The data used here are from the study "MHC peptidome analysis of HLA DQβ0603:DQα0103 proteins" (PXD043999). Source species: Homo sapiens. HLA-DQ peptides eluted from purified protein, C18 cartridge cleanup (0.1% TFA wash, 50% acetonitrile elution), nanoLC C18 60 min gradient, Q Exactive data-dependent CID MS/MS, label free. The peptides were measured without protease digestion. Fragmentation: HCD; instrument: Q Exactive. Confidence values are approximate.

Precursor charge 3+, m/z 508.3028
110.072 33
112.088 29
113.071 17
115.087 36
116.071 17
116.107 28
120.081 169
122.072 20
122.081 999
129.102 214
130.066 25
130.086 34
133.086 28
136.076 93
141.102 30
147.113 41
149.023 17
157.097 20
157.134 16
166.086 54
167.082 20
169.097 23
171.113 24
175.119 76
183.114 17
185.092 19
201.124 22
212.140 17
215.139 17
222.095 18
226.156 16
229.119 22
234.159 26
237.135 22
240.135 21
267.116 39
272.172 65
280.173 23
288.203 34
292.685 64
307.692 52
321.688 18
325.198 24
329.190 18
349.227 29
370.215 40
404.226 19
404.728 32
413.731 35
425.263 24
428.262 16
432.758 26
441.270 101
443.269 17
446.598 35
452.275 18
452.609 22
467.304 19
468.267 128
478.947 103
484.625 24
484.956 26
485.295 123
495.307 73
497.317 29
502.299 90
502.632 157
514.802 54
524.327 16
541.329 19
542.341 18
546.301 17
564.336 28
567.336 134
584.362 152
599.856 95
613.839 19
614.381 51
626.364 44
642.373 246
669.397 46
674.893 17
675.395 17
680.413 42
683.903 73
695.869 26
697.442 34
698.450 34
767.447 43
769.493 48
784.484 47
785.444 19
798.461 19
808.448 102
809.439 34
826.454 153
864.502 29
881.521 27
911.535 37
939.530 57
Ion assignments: Imm-R-NH3 at 112.088; Imm-F at 120.081; int. VG-CO at 129.102; a2 at 141.102; int. VG at 157.097; int. PS-H2O at 167.082; b2 at 169.097; int. AV at 171.113; y1 at 175.119; int. SI-H2O at 183.114; int. PS at 185.092; int. SI at 201.124; y2 at 272.172; y5^2 at 292.685; b6^2 at 321.688; b3 at 325.198; y6^2 at 349.227; b7^2 at 370.215; b8-H2O^2 at 404.728; b8^2 at 413.731; y8-NH3^2 at 432.758; y8^2 at 441.270; y12^3 at 452.275; y12^3 isotope at 452.609; a5 at 467.304; y4-NH3 at 468.267; y13^3 at 484.625; y13^3 isotope at 484.956; y4 at 485.295; b5 at 495.307; precursor-H2O^3 at 502.299; precursor-NH3^3 at 502.632; y9^2 at 514.802; y10^2 at 564.336; y5-NH3 at 567.336; y5 at 584.362; y11^2 at 599.856; a6 at 614.381; b12^2 at 626.364; b6 at 642.373; y12-NH3^2 at 669.397; b13^2 at 674.893; b13^2 isotope at 675.395; y6-NH3 at 680.413; y6 at 697.442; y7-NH3 at 767.447; y7 at 784.484; a8 at 798.461; b8-H2O at 808.448; b8-NH3 at 809.439; b8 at 826.454; y8-NH3 at 864.502; y8 at 881.521; b9 at 939.530
First choice: APRAVFPSIVGRPR
Confidence: 99%
Close rivals: none
Elemental formula: C69H115N23O16 | Intensity explained: 58% | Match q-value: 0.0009 | Precursor neutral mass: 1521.887 Da | Residues whose order the peaks leave open: G11-R12